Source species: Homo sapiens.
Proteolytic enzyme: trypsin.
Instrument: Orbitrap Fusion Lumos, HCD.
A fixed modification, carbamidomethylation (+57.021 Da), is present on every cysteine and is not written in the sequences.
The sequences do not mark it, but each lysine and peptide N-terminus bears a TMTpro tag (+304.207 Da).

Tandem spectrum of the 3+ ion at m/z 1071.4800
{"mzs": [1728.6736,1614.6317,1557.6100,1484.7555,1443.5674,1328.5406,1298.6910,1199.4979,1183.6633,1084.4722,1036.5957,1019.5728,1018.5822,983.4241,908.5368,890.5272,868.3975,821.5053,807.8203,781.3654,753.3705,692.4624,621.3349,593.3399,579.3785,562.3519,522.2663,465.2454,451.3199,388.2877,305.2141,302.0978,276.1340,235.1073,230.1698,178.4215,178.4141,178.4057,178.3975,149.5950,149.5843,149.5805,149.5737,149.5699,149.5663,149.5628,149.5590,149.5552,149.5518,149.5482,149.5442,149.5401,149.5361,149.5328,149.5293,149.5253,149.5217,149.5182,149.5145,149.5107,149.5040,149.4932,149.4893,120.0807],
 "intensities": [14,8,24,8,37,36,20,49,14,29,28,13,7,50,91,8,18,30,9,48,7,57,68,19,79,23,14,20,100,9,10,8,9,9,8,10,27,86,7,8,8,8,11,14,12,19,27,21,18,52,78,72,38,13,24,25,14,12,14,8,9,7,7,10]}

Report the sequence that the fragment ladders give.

The 3+ precursor at m/z 1071.4800 corresponds to a neutral mass of 3211.418 Da.

y ladder as read from the C-terminus, with water plus a proton (19.018) as the base:
y1 451.3199: +432.3021 = K(+304.21)
y2 579.3785: +128.0586 = Q
y3 692.4624: +113.0839 = L/I
y4 821.5053: +129.0429 = E
y5 908.5368: +87.0315 = S
y6 1036.5957: +128.0589 = Q
y7 1183.6633: +147.0676 = F
y8 1298.6910: +115.0277 = D
y? 1484.7555: +186.0645 = perhaps W, or A + D, or E + G (order unknown)
Remainder from the last y ion to MH+: 1727.67 = a stretch of undetermined residues

b series from the N-terminal end, starting value H+ (1.007):
b1 465.2454: +464.2381 = C(+57.02) with the terminal +304.21
b2 522.2663: +57.0209 = G
b3 621.3349: +99.0686 = V
b4 781.3654: +160.0305 = C(+57.02)
b5 868.3975: +87.0321 = S
b6 983.4241: +115.0266 = D
b7 1084.4722: +101.0481 = T
b8 1199.4979: +115.0257 = D
b9 1328.5406: +129.0427 = E
b10 1443.5674: +115.0268 = D
b11 1557.6100: +114.0426 = N
b12 1614.6317: +57.0217 = G
b13 1728.6736: +114.0419 = N

Result: CGVCSDTDEDNGN<gap 186.0645>DFQSELQK, incomplete where a mass is shown. Mass does not tell L from I, so L stands for either.

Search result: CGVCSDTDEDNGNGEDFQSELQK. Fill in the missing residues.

- GE: calculated 186.064, observed 186.0645
The whole peptide comes to 3211.417 Da, against 3211.418 measured.

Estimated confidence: very strong
Interpreted peaks: 451.3199 [y1], 579.3785 [y2], 692.4624 [y3], 821.5053 [y4], 908.5368 [y5], 1036.5957 [y6], 1183.6633 [y7], 1298.6910 [y8], 1484.7555 [y10], 465.2454 [b1], 522.2663 [b2], 621.3349 [b3], 781.3654 [b4], 868.3975 [b5], 983.4241 [b6], 1084.4722 [b7], 1199.4979 [b8], 1328.5406 [b9], 1443.5674 [b10], 1557.6100 [b11], 1614.6317 [b12], 1728.6736 [b13], 562.3519 [y2-NH3], 890.5272 [y5-H2O], 1018.5822 [y6-H2O], 1019.5728 [y6-NH3], 593.3399 [a3], 753.3705 [a4], 276.1340 [internal-FQ], 302.0978 [internal-GED], 120.0807 [F immonium], 305.2141 [intact tag]